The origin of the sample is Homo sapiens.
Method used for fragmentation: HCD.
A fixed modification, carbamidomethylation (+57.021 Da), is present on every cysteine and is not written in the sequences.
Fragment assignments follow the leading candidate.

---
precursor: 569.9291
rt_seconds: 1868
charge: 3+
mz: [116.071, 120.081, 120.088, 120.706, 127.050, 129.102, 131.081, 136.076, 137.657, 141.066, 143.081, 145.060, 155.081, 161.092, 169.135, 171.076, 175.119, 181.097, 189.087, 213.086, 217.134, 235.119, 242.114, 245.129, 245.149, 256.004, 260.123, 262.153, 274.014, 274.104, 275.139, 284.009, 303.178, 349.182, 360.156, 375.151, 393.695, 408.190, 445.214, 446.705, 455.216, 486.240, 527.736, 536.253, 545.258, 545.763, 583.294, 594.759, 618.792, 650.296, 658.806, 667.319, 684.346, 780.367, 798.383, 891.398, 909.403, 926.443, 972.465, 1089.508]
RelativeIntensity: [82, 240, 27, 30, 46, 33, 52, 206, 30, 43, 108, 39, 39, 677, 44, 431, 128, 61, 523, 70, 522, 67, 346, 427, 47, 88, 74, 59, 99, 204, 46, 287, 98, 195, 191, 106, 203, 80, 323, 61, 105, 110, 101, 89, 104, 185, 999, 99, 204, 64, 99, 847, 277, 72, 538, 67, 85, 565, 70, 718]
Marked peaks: 175.12 = y1 +R, 262.15 = y2 +S, 349.18 = y3 +S, 486.24 = y4 +H, 583.29 = y5 +P, 684.35 = y6 +T, 798.38 = y7 +N, 926.44 = y8 +Q, 1089.51 = y9 +Y, 545.26 = y9^2, 618.79 = y10^2 +F, 667.32 = y11^2 +P, 189.09 = b2 +TS, 260.12 = b3 +A, 375.15 = b4 +D, 245.13 = y2-NH3, 780.37 = y7-H2O, 455.22 = y8-NH3^2, 536.25 = y9-H2O^2, 658.81 = y11-NH3^2, 171.08 = b2-H2O, 242.11 = b3-H2O, 161.09 = a2, 213.09 = int(DP), 235.12 = int(PH), 274.10 = int(SAD), 360.16 = int(DPF), 408.19 = int(PFY), 650.30 = int(PFYQN), 120.08 = Imm-F, 136.08 = Imm-Y
Possible identities:
1) TSADPFYQNTPHSSR, almost certain, 99%
Mods: none | Calculated mass: 1706.7649 Da | Precursor error: +0.4 ppm | Source protein: Stabilizer of axonemal microtubules 4 (SAXO4, Q7Z5V6) | Protein positions: 406-420